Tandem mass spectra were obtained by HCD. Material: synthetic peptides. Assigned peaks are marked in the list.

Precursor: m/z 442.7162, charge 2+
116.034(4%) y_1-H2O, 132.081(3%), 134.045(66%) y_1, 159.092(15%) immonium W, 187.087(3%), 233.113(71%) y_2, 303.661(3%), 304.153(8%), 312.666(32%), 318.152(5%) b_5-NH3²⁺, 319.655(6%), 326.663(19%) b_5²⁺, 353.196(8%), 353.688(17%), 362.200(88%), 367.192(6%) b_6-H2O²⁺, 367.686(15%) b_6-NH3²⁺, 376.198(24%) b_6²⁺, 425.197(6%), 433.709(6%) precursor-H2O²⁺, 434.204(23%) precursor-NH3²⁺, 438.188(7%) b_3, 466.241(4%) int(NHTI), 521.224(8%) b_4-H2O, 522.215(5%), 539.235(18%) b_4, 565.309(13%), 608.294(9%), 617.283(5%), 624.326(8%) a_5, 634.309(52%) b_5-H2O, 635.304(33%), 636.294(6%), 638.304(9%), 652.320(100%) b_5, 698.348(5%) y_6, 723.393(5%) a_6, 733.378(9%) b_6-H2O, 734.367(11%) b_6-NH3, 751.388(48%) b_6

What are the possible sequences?
WNHTIVD
Match probability: 99%
Other contenders: none

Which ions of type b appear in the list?
b3, b4, b5 and b6.

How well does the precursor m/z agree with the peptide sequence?
The m/z calculates to 442.7167, so the error is -1.1 ppm.

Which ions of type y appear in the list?
y1, y2 and y6.

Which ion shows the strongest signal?
The peak at m/z 652.320 is the ion b_5, which here means the first 5 residues (WNHTI), charge 1+.